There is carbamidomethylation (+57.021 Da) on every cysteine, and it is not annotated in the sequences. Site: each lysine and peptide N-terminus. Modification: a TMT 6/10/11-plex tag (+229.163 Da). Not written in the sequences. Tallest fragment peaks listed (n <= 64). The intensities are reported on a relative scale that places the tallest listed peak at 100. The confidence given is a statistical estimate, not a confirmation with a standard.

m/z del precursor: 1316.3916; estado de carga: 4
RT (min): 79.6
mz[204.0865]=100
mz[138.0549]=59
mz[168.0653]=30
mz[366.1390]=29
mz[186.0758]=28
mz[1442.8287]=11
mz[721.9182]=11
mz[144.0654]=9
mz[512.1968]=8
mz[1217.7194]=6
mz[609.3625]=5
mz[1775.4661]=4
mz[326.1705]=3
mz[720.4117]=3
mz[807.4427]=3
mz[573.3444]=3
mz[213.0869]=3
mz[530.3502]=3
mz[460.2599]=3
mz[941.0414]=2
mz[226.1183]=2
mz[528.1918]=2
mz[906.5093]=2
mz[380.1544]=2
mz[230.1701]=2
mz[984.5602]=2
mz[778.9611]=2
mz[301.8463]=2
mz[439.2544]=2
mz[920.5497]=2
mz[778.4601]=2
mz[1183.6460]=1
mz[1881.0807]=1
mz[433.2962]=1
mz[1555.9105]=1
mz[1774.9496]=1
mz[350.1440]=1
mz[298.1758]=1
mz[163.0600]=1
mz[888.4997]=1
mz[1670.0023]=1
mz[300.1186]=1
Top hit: no peptide assigned

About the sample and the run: The material is from Haliotis discus hannai. Sample conditions: run type: fraction series; material: cerebral ganglion; time of day: 00:00 (group D) and 12:00 (group L) mixed in TMT set. Digestion enzyme: trypsin. Note that the data were acquired on LTQ FT with HCD fragmentation.